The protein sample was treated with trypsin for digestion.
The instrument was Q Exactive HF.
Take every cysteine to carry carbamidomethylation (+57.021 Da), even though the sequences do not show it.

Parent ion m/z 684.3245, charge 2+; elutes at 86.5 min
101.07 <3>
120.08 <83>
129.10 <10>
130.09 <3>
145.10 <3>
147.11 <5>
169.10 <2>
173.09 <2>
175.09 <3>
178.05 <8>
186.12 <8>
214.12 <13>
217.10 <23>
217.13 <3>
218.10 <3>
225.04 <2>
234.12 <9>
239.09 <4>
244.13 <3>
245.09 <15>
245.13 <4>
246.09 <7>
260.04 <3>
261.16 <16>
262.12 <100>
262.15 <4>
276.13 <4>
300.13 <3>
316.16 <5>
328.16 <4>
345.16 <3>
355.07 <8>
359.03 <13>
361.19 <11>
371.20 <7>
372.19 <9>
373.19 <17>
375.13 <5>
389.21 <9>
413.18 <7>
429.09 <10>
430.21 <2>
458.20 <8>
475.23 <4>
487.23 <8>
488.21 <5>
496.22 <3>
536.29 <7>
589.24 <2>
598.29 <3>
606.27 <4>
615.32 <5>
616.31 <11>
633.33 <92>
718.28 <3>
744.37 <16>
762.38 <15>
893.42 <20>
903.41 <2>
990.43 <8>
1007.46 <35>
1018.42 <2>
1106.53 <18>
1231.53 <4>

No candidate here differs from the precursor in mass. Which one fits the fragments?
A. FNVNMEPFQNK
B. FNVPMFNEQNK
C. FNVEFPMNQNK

Answer: A, FNVNMEPFQNK. The b and y ion matches total 13 for A, 7 for B and 7 for C.

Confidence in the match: 99%
Marked peaks: 147.11 y1; 261.16 y2; 389.21 y3; 536.29 y4; 633.33 y5; 762.38 y6; 893.42 y7; 1007.46 y8; 1106.53 y9; 262.12 b2; 361.19 b3; 475.23 b4; 606.27 b5; 129.10 y1-H2O; 130.09 y1-NH3; 244.13 y2-NH3; 371.20 y3-H2O; 372.19 y3-NH3; 616.31 y5-NH3; 744.37 y6-H2O; 990.43 y8-NH3; 245.09 b2-NH3; 458.20 b4-NH3; 589.24 b5-NH3; 718.28 b6-NH3; 234.12 a2; 186.12 int. NV-CO; 214.12 int. NV; 217.13 int. PF-CO; 218.10 int. NM-CO; 245.13 int. PF; 246.09 int. NM; 276.13 int. FQ; 328.16 int. NVN; 345.16 int. VNM; 373.19 int. PFQ; 375.13 int. NME; 487.23 int. PFQN; 101.07 Q immonium; 120.08 F immonium